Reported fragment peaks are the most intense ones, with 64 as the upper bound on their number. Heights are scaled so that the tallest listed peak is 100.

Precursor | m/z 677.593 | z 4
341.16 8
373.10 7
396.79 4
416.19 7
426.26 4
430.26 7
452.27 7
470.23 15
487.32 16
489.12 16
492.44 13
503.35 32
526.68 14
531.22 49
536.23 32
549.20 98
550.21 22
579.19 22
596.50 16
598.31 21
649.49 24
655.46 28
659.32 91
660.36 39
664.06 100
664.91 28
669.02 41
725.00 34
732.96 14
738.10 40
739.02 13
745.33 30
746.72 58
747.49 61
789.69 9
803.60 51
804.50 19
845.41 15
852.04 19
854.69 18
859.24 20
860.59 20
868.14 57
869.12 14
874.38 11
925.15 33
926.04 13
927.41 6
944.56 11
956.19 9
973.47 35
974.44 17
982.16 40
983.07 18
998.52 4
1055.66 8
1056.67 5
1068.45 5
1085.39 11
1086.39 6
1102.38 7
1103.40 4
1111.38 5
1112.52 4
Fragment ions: 341.16 is y(3) +GHK; 470.23 is y(4) +E; 598.31 is y(5) +Q; 745.33 is y(6) +F; 373.10 is y(6)²⁺; 430.26 is y(7)²⁺ +N; 973.47 is y(8) +N; 487.32 is y(8)²⁺; 1102.38 is y(9) +E; 852.04 is y(14)²⁺; 944.56 is y(15)²⁺ +K[Carbamidomethyl]; 725.00 is y(17)³⁺ +FH; 536.23 is b(4); 503.35 is b(7)²⁺ +FHK[Carbamidomethyl]; 596.50 is b(8)²⁺ +W; 803.60 is b(12)²⁺; 868.14 is b(13)²⁺ +E; 579.19 is b(13)³⁺; 925.15 is b(14)²⁺ +N; 982.16 is b(15)²⁺ +N; 1055.66 is b(16)²⁺ +F; 854.69 is b(20)³⁺; 452.27 is y(4)-H2O; 1085.39 is y(9)-NH3; 738.10 is b(11)-H2O²⁺; 746.72 is b(11)²⁺ or b(17)³⁺; 859.24 is y(7) or b(13)-H2O²⁺; 974.44 is y(8) M+1; 1086.39 is y(9)-NH3 M+1; 1103.40 is y(9) M+1
What it could be:
* LRHEFHK[Carbamidomethyl]WSTIIENNFQEGHK: very low, 35%
* LRHEFH[Carbamidomethyl]KWSTIIENNFQEGHK: very low, 30%
* LRH[Carbamidomethyl]EFHKWSTIIENNFQEGHK: very low, 10%
* [Carbamidomethyl]-LRHEFHKWSTIIENNFQEGHK: very low, 5%
* something else: very low, 20%

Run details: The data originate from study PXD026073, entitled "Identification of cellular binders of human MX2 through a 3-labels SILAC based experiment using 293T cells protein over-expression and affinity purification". Organism of origin: Homo sapiens. Sample conditions: strain: 293T; material: cell lysate; extract: streptavidin affinity purification. Digestion of the proteins employed trypsin. Instrument = LTQ Orbitrap Velos. Low-resolution MS/MS; allow 0.5 m/z on fragment masses.